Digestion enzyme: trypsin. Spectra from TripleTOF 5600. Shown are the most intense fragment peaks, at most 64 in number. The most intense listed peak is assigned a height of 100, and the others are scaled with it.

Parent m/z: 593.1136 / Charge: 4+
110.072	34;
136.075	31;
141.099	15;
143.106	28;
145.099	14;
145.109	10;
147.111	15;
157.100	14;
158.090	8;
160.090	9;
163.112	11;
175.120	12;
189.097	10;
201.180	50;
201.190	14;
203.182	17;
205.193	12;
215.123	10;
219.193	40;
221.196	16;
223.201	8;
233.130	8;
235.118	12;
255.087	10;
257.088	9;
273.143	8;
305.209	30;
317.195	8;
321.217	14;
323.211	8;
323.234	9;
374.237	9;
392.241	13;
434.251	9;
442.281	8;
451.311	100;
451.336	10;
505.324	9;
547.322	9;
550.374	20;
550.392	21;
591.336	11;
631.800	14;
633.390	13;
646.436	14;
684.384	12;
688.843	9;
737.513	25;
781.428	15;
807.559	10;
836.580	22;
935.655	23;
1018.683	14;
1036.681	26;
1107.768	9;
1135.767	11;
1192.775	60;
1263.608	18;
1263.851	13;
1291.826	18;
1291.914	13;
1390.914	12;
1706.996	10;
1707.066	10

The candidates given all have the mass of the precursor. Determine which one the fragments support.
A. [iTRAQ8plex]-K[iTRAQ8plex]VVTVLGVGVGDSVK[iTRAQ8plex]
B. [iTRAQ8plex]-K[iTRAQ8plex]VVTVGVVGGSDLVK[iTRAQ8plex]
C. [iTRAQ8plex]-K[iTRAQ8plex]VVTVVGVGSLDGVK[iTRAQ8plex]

B - [iTRAQ8plex]-K[iTRAQ8plex]VVTVGVVGGSDLVK[iTRAQ8plex]. b and y ions that find a matching peak: 7 for A, 11 for B and 9 for C.

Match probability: 99%
Labelled peaks: 451.311 = y1, 550.392 = y2, 737.513 = b1, 836.580 = b2, 935.655 = b3, 1036.681 = b4, 1135.767 = b5, 1192.775 = b6, 646.436 = b7^2, 1390.914 = b8, 1706.996 = b12, 1018.683 = b4-18, 1107.768 = a5, 305.209 = cleaved tag